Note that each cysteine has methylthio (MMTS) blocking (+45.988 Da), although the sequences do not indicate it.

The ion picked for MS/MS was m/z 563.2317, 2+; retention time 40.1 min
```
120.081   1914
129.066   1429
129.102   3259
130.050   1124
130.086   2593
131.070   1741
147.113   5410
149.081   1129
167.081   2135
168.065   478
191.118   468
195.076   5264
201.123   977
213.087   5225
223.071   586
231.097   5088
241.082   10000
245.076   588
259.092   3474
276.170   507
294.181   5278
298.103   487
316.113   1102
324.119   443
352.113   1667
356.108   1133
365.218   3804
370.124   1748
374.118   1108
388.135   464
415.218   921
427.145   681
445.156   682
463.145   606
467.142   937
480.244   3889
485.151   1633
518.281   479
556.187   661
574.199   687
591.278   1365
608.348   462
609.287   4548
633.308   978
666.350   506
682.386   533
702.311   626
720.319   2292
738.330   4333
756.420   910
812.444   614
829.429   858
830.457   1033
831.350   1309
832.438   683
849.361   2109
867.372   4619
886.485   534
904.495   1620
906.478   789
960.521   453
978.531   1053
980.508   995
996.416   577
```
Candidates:
  EEEEEDAFK (99%)
Precursor error: -1.9 ppm
Bonds covered: 8 of 8
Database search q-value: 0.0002
Order not fixed by the main ion series: none
Explained peaks:
147.113  y1 +K
294.181  y2 +F
365.218  y3 +A
480.244  y4 +D
609.287  y5 +E
738.330  y6 +E
867.372  y7 +E
996.416  y8 +E
259.092  b2 +EE
388.135  b3 +E
129.102  y1-H2O
130.086  y1-NH3
276.170  y2-H2O
591.278  y5-H2O
720.319  y6-H2O
849.361  y7-H2O
241.082  b2-H2O
370.124  b3-H2O
231.097  a2
245.076  internal-ED
298.103  internal-EDA-H2O
316.113  internal-EDA
356.108  internal-EED-H2O
374.118  internal-EED
445.156  internal-EEDA
120.081  imm. F

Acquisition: This one is from Marchantia polymorpha. The peptides come from proteins digested with trypsin. The instrument in this experiment was Orbitrap Exploris 480; ions were fragmented by HCD.